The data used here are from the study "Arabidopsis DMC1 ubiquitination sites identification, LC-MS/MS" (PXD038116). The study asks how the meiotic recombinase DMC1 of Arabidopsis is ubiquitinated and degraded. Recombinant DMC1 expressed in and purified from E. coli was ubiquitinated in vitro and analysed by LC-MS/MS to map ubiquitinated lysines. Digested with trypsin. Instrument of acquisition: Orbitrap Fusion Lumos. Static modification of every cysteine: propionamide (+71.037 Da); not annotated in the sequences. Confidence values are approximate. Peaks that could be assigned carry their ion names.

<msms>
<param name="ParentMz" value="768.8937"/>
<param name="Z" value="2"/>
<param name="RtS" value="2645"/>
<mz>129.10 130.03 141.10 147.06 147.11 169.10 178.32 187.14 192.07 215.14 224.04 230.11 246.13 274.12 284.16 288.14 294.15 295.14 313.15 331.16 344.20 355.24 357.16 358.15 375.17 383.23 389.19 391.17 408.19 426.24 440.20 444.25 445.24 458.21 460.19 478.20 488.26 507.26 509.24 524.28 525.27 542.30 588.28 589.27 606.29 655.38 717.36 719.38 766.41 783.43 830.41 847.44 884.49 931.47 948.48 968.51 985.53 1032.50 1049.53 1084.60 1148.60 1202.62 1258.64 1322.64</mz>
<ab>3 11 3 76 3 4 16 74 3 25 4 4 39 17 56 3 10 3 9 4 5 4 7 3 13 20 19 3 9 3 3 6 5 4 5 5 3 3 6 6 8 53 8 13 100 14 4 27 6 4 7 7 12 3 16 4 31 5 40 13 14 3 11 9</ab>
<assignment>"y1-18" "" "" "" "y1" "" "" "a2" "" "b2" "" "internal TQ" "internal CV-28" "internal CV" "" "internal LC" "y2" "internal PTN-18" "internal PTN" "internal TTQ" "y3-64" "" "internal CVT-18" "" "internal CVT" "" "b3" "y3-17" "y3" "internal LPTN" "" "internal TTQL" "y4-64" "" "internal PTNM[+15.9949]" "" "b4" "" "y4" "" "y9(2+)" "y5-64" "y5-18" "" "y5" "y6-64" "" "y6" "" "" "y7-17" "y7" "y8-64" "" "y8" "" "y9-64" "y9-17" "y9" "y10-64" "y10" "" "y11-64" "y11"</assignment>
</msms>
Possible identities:
#1 TLCVTTQLPTNM[+15.9949]K 0.99
Molecular formula: C64H113N17O22S2 | Calculated monoisotopic mass: 1535.7688 Da | Precursor error: +2.7 ppm | Share of listed intensity explained: 72% | Bond coverage: 11 of 12 | Measured neutral mass: 1535.773 Da | Specificity: one end was not made by the enzyme | Residues the ladder does not order: T1-L2